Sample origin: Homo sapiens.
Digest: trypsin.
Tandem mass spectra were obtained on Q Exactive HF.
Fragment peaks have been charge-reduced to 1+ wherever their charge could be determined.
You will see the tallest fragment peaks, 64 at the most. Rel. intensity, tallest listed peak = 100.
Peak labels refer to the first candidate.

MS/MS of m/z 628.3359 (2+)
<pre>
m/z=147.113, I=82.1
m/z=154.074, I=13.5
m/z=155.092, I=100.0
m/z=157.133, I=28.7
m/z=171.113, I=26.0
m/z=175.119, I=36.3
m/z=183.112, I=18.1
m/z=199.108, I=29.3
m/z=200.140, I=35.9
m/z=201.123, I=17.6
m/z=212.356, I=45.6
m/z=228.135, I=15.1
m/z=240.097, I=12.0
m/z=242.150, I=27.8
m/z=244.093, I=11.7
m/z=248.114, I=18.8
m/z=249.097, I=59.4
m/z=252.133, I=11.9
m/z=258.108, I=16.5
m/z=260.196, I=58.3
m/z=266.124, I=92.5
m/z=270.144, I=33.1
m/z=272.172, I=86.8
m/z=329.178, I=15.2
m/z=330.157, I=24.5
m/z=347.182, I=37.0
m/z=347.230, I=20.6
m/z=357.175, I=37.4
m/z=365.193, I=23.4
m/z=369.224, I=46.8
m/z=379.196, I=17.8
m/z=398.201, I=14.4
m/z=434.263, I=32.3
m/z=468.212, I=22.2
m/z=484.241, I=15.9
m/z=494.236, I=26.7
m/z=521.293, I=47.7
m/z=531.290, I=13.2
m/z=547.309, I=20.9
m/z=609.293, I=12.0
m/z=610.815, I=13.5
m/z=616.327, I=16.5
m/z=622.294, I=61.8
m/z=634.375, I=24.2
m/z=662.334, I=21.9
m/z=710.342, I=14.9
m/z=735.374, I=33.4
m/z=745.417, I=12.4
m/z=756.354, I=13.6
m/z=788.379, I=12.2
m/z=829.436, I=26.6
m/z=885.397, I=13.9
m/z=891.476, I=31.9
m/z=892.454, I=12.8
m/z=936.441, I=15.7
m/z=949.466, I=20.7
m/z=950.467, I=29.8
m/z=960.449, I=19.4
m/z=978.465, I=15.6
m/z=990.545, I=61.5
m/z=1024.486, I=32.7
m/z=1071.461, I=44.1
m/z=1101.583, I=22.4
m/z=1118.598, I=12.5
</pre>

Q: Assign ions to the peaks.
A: y1 +K at 147.113 | y2 +L at 260.196 | y3 +S at 347.230 | y4 +S at 434.263 | y5 +S at 521.293 | y6 +L at 634.375 | y8 +EQ at 891.476 | y9 +V at 990.545 | y10 +Q at 1118.598 | b2 +HQ at 266.124 | b3 +V at 365.193 | b4 +E at 494.236 | b5 +Q at 622.294 | b6 +L at 735.374 | y10-NH3 at 1101.583 | b2-H2O at 248.114 | b2-NH3 at 249.097 | b3-H2O at 347.182 | b9-H2O at 978.465 | int LS-H2O at 183.112 | int QV-CO at 200.140 | int LS at 201.123 | int QV at 228.135 | int EQ-H2O at 240.097 | int QL at 242.150 | int EQ at 258.108 | int QVE at 357.175

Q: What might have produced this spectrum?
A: HQVEQLSSSLK
Conf.: 99%
Other candidates: n/a

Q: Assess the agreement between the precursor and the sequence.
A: The expected m/z is 628.3357, making the error +0.3 ppm.

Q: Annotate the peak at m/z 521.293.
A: The ion observed at m/z 521.293 is y5. It represents the last 5 residues (SSSLK), charge 1+.